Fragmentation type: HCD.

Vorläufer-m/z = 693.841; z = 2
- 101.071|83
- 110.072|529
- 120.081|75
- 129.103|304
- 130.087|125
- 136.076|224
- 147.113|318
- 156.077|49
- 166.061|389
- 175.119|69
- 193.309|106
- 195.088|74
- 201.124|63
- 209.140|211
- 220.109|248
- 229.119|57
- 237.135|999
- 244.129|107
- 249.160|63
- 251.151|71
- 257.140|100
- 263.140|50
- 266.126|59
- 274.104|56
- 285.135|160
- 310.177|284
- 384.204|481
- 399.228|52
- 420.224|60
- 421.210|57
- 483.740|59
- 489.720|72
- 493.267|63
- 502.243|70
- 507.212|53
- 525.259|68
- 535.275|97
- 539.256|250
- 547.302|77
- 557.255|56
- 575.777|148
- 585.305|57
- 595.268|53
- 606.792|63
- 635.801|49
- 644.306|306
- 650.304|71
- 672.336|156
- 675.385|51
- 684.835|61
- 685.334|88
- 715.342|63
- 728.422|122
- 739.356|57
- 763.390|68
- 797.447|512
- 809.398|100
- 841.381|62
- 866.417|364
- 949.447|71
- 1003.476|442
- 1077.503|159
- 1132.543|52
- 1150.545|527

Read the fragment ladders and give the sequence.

Converting the precursor at m/z 693.841 (2+) to neutral mass gives 1385.667 Da.

y ladder from the C-terminus, baseline water + proton = 19.018:
y1 147.113: +128.095 = K
y2 310.177: +163.064 = Y
y4 585.305: +275.128 = maybe F + Q, or K + M(+15.99); order not shown
y5 672.336: +87.031 = S
y6 809.398: +137.062 = H
y7 866.417: +57.019 = G
y8 1003.476: +137.059 = H
y9 1150.545: +147.069 = F
From the last y ion to the whole peptide (MH+): 236.13 = maybe H + V; order not shown

b series, N-terminal residue first, counted from a proton (1.007):
b2 237.135: +236.128 = maybe H + V; order not shown
b3 384.204: +147.069 = F
b? 715.342: +331.138 = an open gap
b? 949.447: +234.105 = maybe A + Y, or F + S, or H + P; order not shown
b? 1077.503: +128.056 = Q
The last b ion falls 291.16 short of MH+ minus water, which corresponds to maybe K + Y; order not shown

b 949.447 plus y 585.305 differs from the neutral mass plus two protons by 147.07 = F

These steps get as far as <236.128>FHGHSFQYK, leaving the gaps open.

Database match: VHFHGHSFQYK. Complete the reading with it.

The gap of 236.128 is VH, calculated 236.127.
Its calculated mass is 1385.663 Da, and the precursor gives 1385.667.

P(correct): 99%
Peak identities: b2 at 237.135, imm(H) at 110.072, y9 at 1150.545, b3 at 384.204, y8 at 1003.476, y7 at 866.417, y1 at 147.113, y10++ at 644.306, y1-H2O at 129.103, y2 at 310.177, b9++ at 539.256, imm(Y) at 136.076, a2 at 209.140, int. HF at 285.135, b9 at 1077.503, y5 at 672.336, y9++ at 575.777, y1-NH3 at 130.087, y6 at 809.398, int. HF-CO at 257.140, precursor-H2O++ iso1 at 685.334, imm(Q) at 101.071, imm(F) at 120.081, int. HG at 195.088, b8 at 949.447, y8++ at 502.243, b6 at 715.342, precursor-H2O++ at 684.835, y3-H2O at 420.224, y4 at 585.305, y3-NH3 at 421.210, y9-H2O at 1132.543